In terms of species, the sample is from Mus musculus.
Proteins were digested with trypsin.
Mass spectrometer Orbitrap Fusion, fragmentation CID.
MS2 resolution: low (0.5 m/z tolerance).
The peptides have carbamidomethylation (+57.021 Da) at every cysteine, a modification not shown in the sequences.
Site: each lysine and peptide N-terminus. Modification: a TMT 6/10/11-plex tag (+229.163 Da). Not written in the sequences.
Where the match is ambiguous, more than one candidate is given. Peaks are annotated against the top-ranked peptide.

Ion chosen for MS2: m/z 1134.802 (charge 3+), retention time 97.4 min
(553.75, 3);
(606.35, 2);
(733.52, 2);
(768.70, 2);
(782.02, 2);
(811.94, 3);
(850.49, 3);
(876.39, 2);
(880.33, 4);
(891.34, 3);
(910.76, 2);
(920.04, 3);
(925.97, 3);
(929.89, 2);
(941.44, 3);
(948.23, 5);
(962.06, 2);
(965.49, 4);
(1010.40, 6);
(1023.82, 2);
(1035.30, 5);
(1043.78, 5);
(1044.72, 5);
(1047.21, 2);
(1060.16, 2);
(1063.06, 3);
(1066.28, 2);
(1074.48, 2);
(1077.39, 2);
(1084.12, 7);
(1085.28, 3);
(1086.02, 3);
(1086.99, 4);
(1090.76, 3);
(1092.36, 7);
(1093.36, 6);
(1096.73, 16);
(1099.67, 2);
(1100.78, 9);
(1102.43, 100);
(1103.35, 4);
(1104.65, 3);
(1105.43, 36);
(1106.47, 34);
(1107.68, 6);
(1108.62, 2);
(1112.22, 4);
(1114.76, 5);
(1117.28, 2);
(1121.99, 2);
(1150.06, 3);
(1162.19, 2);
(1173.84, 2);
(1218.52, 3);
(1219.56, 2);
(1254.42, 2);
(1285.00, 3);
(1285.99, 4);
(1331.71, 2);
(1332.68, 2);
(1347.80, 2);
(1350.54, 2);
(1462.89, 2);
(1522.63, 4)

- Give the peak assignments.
  1102.43 = precursor-H3PO4^3+ | 1105.43 = y9 | 1096.73 = y19-H2O^2+ | 1100.78 = b18-H3PO4^2+ | 948.23 = b6 | 1522.63 = b11 | 965.49 = b7-H3PO4 | 880.33 = y7 | 811.94 = y14^2+ | 850.49 = b6-H3PO4 | 1218.52 = y10 | 606.35 = b4-H3PO4 | 1219.56 = y10 M+1 | 876.39 = y15^2+

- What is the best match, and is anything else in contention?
  1. HLGS(ph)EDDETNDEESSTEIPQFSSCSHR [0.90]
2. HLGSEDDET(ph)NDEESSTEIPQFSSCSHR [0.05]

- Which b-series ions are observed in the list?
  b6 and b11.

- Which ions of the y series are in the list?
  y7, y9, y10, y14 and y15.

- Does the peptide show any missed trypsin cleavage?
  Missed cleavages: none.